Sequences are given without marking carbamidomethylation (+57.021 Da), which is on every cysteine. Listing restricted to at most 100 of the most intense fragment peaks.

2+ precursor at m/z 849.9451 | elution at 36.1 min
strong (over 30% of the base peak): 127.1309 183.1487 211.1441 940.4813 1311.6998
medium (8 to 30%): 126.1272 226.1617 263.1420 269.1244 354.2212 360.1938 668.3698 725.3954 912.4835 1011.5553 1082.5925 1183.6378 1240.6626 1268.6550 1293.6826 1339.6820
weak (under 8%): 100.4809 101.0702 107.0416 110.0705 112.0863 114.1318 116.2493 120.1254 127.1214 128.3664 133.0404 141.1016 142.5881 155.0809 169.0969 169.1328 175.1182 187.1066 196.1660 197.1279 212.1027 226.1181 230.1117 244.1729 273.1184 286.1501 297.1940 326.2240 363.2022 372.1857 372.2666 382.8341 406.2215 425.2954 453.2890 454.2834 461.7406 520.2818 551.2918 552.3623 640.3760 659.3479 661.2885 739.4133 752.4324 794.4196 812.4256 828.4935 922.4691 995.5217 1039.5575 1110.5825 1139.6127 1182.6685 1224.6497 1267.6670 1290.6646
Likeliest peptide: ERPVSVGSQVATGAPLM, 0.99
Chemical formula: C72H123N21O24S; Mass error: -0.8 ppm; Cleavages seen: 10 of 16; Protein match: biotin carboxylase (KCV87_34620, A0AA45R489); Neutral mass: 1697.876 Da
Peak annotations:
m/z 101.0702: Imm-Q
m/z 112.0863: Imm-R-NH3
m/z 212.1027: int(ATG-H2O)
m/z 226.1181: int(GAP)
m/z 230.1117: int(ATG)
m/z 263.1420: y2
m/z 269.1244: b2-NH3
m/z 273.1184: int(GSQ)
m/z 286.1501: b2
m/z 360.1938: y3
m/z 372.1857: int(VGSQ)
m/z 461.7406: b9-H2O 2+
m/z 520.2818: b10 2+
m/z 551.2918: b5-H2O
m/z 640.3760: a6
m/z 668.3698: b6
m/z 725.3954: b7
m/z 794.4196: b8-H2O
m/z 812.4256: b8
m/z 912.4835: a9
m/z 922.4691: b9-H2O
m/z 940.4813: b9
m/z 1011.5553: a10
m/z 1039.5575: b10
m/z 1082.5925: a11
m/z 1110.5825: b11
m/z 1240.6626: a13
m/z 1268.6550: b13
m/z 1311.6998: a14
m/z 1339.6820: b14

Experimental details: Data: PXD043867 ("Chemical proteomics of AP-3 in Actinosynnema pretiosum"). Source organism: Actinosynnema pretiosum. Recorded for this sample: strain: ATCC 31280; material: mycelium cell lysate; genotype: wild type; extract: photoaffinity probe pull-down, streptavidin enrichment; tmt mix: dead-YNE control probe (126) and QG-YNE AP-3 probe (127). Proteolytic enzyme: trypsin. Peptides were fragmented with HCD and the spectra were recorded on Orbitrap Fusion Lumos.